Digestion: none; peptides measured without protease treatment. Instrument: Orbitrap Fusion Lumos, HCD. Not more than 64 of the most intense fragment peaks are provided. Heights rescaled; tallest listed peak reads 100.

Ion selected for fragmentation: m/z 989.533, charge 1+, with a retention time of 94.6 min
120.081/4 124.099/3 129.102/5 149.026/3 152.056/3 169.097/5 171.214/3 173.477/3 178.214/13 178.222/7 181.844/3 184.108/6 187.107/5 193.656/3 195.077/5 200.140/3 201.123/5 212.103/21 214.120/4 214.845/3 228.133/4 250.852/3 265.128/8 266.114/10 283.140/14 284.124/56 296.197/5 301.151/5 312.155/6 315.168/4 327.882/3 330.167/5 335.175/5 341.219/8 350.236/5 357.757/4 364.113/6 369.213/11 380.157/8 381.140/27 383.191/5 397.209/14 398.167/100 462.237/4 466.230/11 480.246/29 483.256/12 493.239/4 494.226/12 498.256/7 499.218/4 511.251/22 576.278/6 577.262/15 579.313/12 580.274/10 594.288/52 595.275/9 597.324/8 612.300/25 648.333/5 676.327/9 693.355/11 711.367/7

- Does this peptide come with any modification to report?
  Negative.

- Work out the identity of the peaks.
  212.10 → b2
283.14 → b3
398.17 → b4
511.25 → b5
612.30 → b6
711.37 → b7
380.16 → b4-H2O
381.14 → b4-NH3
493.24 → b5-H2O
494.23 → b5-NH3
594.29 → b6-H2O
595.28 → b6-NH3
693.36 → b7-H2O
184.11 → a2
483.26 → a5
169.10 → int(PA)
201.12 → int(TV)
284.12 → int(PAD)
312.16 → int(DIT-H2O)
330.17 → int(DIT)
397.21 → int(PADI)
498.26 → int(PADIT)
597.32 → int(PADITV)
120.08 → imm(F)

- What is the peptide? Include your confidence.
    NPADITVLF 99%

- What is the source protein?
  Negative elongation factor C/D (NELFCD, Q8IXH7), residues 306 to 314.

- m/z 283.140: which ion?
  The ion at m/z 283.140 is b3, corresponding to the first 3 residues (NPA), charge 1+.

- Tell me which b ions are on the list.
  b2, b3, b4, b5, b6 and b7.

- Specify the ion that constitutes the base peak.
  The peak at m/z 398.167 is b4: the first 4 residues (NPAD), charge 1+.